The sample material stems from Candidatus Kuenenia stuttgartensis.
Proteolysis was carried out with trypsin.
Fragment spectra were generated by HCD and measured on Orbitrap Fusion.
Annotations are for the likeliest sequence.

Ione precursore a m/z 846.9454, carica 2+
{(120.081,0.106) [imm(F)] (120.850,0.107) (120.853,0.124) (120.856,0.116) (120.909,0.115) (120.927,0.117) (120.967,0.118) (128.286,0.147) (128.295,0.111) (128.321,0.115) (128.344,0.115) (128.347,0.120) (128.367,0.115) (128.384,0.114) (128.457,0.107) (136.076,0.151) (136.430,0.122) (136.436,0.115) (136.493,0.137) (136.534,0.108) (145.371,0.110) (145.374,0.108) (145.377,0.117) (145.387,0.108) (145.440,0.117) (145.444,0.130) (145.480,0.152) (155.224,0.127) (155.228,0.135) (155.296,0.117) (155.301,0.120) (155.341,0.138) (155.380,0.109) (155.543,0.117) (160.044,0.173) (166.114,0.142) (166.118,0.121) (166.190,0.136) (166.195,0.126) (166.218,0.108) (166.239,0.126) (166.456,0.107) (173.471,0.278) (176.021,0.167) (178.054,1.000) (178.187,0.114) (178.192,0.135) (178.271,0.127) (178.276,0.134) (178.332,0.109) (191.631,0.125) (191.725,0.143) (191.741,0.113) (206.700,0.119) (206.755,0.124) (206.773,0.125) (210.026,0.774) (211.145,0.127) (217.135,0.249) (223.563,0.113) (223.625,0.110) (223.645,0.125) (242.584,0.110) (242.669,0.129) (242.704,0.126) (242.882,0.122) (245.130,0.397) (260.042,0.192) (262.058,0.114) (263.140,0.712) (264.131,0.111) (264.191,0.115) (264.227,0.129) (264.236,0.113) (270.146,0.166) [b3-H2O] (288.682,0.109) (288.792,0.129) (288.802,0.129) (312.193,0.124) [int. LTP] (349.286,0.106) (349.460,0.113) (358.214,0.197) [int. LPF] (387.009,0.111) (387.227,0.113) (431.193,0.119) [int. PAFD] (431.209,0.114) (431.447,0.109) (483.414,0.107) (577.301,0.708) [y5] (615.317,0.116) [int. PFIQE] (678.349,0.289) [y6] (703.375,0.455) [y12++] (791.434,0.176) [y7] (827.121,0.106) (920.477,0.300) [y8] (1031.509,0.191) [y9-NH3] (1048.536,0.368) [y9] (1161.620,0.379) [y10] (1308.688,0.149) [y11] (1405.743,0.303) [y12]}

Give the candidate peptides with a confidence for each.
{"SSLPFIQELTPAFDK": 0.99}

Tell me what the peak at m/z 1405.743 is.
Identity of m/z 1405.743: y12 - the last 12 residues (PFIQELTPAFDK), charge 1+.

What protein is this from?
Spore protein YkvP/CgeB glycosyl transferase-like domain-containing protein (KsCSTR_32440, A0A2C9CB32, Kuenenia stuttgartiensis), residues 185 to 199 (other genes whose proteins hold it: 1).